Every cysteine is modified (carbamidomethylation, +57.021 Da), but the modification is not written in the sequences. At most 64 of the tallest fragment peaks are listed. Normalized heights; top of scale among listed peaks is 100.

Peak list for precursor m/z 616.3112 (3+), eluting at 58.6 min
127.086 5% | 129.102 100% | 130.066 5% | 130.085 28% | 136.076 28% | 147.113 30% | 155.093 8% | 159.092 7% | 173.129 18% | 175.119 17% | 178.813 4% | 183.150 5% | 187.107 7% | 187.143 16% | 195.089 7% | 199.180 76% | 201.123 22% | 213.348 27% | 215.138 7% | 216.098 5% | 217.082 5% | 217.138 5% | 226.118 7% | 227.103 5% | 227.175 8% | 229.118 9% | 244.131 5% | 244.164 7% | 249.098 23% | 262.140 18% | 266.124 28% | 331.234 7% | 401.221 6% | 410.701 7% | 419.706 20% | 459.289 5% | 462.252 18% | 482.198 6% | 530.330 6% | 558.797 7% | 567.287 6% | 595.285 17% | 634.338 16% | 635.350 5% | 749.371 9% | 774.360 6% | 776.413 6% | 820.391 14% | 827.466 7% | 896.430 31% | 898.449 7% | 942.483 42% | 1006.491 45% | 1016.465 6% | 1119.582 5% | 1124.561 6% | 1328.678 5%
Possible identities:
1. HQSELKDIFDTASIDK (confidence 0.99)
PTMs: none; Elemental formula: C80H127N21O29; Monoisotopic mass: 1845.9109 Da; Intensity explained: 45%; Backbone bonds with an ion: 11 of 15; Source protein: Reelin (DPMN_131701, A0A9D4FR46); Observed mass: 1845.912 Da; Order not shown by the fragments: H1-Q2, S3-E4, T11-A12, S13-I14
Annotated peaks:
- y1-H2O, 129.10
- y1-NH3, 130.09
- y1, 147.11
- y2-H2O, 244.13
- b2-NH3, 249.10
- y2, 262.14
- b2, 266.12
- b7-H2O++, 410.70
- b7++, 419.71
- y4, 462.25
- b4, 482.20
- a5, 567.29
- b5, 595.29
- y6, 634.34
- y7, 749.37
- b7-H2O, 820.39
- y8, 896.43
- y10, 1124.56

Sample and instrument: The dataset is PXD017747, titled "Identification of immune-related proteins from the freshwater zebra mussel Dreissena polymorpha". The material is from Dreissena polymorpha. Cleavage enzyme: trypsin. Recorded on Q Exactive HF.